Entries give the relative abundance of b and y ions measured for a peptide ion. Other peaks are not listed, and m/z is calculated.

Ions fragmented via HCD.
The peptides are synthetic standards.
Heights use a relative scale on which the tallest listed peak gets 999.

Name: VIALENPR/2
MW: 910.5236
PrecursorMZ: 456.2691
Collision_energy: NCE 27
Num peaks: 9
213.16 200 b2
272.17 20 y2
284.20 60 b3
386.21 50 y3
406.73 10 y7^2
515.26 120 y4
628.34 150 y5
699.38 999 y6
812.46 60 y7

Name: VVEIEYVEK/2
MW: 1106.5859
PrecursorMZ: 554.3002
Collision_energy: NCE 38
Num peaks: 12
147.11 480 y1
199.14 999 b2
276.16 679 y2
328.19 200 b3
375.22 729 y3
441.27 20 b4
538.29 759 y4
570.31 20 b5
667.33 569 y5
780.41 480 y6
909.46 729 y7
1008.52 140 y8

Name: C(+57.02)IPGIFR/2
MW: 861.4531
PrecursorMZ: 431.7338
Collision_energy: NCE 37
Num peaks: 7
175.12 170 y1
274.12 30 b2
295.18 80 y5^2
322.19 50 y2
435.27 40 y3
492.29 250 y4
589.35 999 y5

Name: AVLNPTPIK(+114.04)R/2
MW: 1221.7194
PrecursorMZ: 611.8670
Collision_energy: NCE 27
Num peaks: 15
171.11 210 b2
175.12 40 y1
284.20 150 b3
364.72 20 y5^2
398.24 140 b4
413.25 380 y6^2
417.26 20 y2
470.27 210 y7^2
526.81 90 y8^2
596.34 20 b6
627.39 230 y4
728.44 60 y5
825.49 999 y6
939.54 250 y7
1052.62 80 y8

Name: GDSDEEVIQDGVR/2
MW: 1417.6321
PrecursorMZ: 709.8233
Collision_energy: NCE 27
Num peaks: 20
173.06 80 b2
175.12 80 y1
260.09 50 b3
274.19 20 y2
331.21 180 y3
375.11 100 b4
446.24 220 y4
504.16 110 b5
574.29 599 y5
623.80 20 y11^2
633.20 150 b6
687.38 999 y6
732.27 230 b7
786.45 549 y7
845.35 80 b8
915.49 420 y8
973.41 20 b9
1044.53 170 y9
1159.56 80 y10
1246.59 30 y11

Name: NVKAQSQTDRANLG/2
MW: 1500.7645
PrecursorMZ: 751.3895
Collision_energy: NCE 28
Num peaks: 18
214.12 200 b2
342.21 60 b3
413.25 290 b4
530.30 150 y5
541.31 110 b5
564.79 80 b10^2
600.31 80 b11^2
644.83 999 y12^2
645.33 470 y6
657.33 350 b12^2
694.37 120 y13^2
713.87 370 b13^2
746.38 140 y7
874.44 150 y8
961.47 430 y9
1089.53 480 y10
1160.57 989 y11
1288.66 250 y12